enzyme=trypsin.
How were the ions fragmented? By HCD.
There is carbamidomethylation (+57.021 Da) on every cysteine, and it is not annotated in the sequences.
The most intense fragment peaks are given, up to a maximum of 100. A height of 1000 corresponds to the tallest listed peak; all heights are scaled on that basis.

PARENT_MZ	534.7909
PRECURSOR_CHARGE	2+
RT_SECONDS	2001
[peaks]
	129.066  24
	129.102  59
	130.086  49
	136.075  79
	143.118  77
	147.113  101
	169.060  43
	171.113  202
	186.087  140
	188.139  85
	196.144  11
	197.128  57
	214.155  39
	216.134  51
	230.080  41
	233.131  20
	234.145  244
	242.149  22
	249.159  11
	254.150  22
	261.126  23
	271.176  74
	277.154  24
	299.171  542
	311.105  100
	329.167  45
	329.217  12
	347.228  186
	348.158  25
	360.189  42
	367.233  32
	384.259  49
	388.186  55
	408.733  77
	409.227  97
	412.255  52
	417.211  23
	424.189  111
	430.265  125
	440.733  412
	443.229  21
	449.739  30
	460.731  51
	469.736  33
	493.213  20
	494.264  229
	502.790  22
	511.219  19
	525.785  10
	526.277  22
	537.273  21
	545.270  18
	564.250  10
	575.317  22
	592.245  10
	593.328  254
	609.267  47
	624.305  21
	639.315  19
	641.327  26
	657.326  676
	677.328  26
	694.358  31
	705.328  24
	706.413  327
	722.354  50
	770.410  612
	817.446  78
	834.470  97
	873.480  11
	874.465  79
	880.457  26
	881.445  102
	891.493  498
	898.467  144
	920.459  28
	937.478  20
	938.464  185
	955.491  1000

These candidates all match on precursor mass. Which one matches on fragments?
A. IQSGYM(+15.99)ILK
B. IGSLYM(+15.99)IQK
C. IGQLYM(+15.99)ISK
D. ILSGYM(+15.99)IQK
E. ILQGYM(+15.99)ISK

IGQLYM(+15.99)ISK, listed as C. The number of matched b and y ions is 3 for A, 5 for B, 15 for C, 2 for D and 10 for E.

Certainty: secure
Assigned peaks:
129.102,y1-H2O
130.086,y1-NH3
136.075,immonium Y
143.118,a2
147.113,y1
171.113,b2
186.087,int. GQ
214.155,int. QL-CO
216.134,y2-H2O
233.131,int. M(+15.99)I-CO
234.145,y2
242.149,int. QL
249.159,int. LY-CO
261.126,int. M(+15.99)I
271.176,a3
277.154,int. LY
299.171,b3
311.105,int. YM(+15.99)
329.167,y5(2+)
329.217,y3-H2O
347.228,y3
348.158,int. M(+15.99)IS
384.259,a4
412.255,b4
424.189,int. LYM(+15.99)
430.265,y4-CH4SO
440.733,y7-H2O(2+)
449.739,y7(2+)
469.736,y8-NH3(2+)
494.264,y4
502.790,parent-CH4SO(2+)
511.219,int. YM(+15.99)IS
525.785,parent-H2O(2+)
526.277,parent-NH3(2+)
537.273,int. LYM(+15.99)I
575.317,b5
593.328,y5-CH4SO
639.315,y5-H2O
657.326,y5
694.358,a6
705.328,b6-NH3
706.413,y6-CH4SO
722.354,b6
770.410,y6
834.470,y7-CH4SO
880.457,y7-H2O
881.445,y7-NH3
891.493,y8-CH4SO
898.467,y7
937.478,y8-H2O
938.464,y8-NH3
955.491,y8